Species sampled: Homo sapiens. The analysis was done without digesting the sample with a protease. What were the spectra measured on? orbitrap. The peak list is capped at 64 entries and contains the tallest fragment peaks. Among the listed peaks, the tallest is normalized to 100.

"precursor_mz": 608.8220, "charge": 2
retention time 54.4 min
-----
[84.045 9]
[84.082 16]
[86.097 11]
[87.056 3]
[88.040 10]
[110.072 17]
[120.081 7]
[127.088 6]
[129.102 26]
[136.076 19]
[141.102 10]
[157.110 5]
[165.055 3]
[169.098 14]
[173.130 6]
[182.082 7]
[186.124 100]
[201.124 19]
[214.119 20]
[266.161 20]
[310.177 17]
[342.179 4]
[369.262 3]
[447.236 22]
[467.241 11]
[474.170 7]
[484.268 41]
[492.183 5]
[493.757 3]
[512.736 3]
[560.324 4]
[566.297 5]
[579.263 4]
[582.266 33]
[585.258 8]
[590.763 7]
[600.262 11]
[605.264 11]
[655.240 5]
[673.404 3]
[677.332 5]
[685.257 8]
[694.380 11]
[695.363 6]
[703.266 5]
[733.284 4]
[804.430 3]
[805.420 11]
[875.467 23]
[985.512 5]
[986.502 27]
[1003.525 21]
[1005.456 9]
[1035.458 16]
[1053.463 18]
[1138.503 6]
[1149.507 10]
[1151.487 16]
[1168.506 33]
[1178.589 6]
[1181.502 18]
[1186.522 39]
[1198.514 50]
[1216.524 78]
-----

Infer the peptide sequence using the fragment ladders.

Converting the precursor at m/z 608.8220 (2+) to neutral mass gives 1215.629 Da.

y-ion series, C-terminus onward, starting at 19.018 (water plus a proton):
y1 182.082: +163.064 = Y
y2 310.177: +128.095 = K
y3 447.236: +137.059 = H
y4 560.324: +113.088 = L/I
y5 673.404: +113.080 = L/I
y7 875.467: +202.063 = possibly A + M, or C + V, or D + S
y8 1003.525: +128.058 = Q
Interval from the last y ion to the full peptide (MH+): 213.11 = possibly G + R, or N + V

With a proton (1.007) as the starting point, the b ladder from the N-terminus reads:
b2 214.119: +213.112 = possibly G + R, or N + V
b3 342.179: +128.060 = Q

Combined: [gap 213.112]Q[gap 202.063]LLHKY. These steps give only the mass of each gap. Any L could be I.

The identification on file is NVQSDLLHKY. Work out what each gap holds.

NV accounts for the 213.112 gap (calc. 213.111).
SD accounts for the 202.063 gap (calc. 202.059).
Calculated mass 1215.625 Da; observed 1215.629 Da.

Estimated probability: 99%
Annotation:
84.045 imm Q-NH3
84.082 imm K-NH3
86.097 imm L/I
87.056 a1
88.040 imm D
110.072 imm H
136.076 imm Y
182.082 y1
186.124 a2
214.119 b2
310.177 y2
342.179 b3
447.236 y3
493.757 y8-NH3^2
560.324 y4
673.404 y5
875.467 y7
985.512 y8-H2O
986.502 y8-NH3
1003.525 y8